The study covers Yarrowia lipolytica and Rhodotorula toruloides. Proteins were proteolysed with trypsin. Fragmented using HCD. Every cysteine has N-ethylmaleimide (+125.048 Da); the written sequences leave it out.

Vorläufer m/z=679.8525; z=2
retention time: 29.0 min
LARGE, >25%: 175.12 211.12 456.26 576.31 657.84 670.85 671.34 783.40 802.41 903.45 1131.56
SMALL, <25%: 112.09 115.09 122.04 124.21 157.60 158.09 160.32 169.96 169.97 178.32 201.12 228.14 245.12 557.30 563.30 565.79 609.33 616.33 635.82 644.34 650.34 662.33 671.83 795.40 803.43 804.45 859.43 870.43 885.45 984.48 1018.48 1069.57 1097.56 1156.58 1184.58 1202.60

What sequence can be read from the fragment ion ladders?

From precursor m/z 679.8525 and charge 2+, the neutral mass comes to 1357.690 Da.

The y-ion series, read from the C-terminus, with a start of 19.018 (water plus a proton):
y1 175.12: +156.10 = R
y? 576.31: +401.19 = an unresolved gap
y? 802.41: +226.10 = a gap that may be E + P (this step gives no order)
y? 903.45: +101.04 = T
y? 1018.48: +115.03 = D
y? 1131.56: +113.08 = L/I
Last y ion to whole peptide (MH+): 227.14 = a gap that may be A + R, or L/I + N, or Q + V (this step gives no order)

From a start of one proton (1.007), the b ions read from the N-terminal end:
b2 228.14: +227.13 = a gap that may be A + R, or L/I + N, or Q + V (this step gives no order)
b4 456.26: +228.12 = a gap that may be D + L/I, or E + V (this step gives no order)
b5 557.30: +101.04 = T
b7 783.40: +226.10 = a gap that may be E + P (this step gives no order)
b8 870.43: +87.03 = S
b9 984.48: +114.05 = N
b10 1097.56: +113.08 = L/I
b11 1184.58: +87.02 = S
Delta mass, final b ion to full peptide (MH+ minus water): 156.11 = R

These steps get as far as (227.13 Da)LDT(226.10 Da)SNLSR, leaving the gaps open. Each L may be isoleucine.

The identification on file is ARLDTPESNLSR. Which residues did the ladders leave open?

227.13 Da is AR, whose residues add up to 227.138.
226.10 Da is PE, whose residues add up to 226.095.
Peptide mass: 1357.695 Da (calculated).

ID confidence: almost certain, 99%
Fragment matches: immonium R-NH3 (112.09); y_1-NH3 (158.09); y_1 (175.12); LS internal (201.12); b_2-NH3 (211.12); b_2 (228.14); y_2-NH3 (245.12); b_4 (456.26); b_5 (557.30); y_5 (576.31); y_11-NH3^2 (635.82); y_11^2 (644.34); precursor-H2O^2 (670.85); precursor-NH3^2 (671.34); b_7 (783.40); y_7 (802.41); b_8 (870.43); y_8-H2O (885.45); y_8 (903.45); b_9 (984.48); y_9 (1018.48); a_10 (1069.57); b_10 (1097.56); y_10 (1131.56); b_11 (1184.58)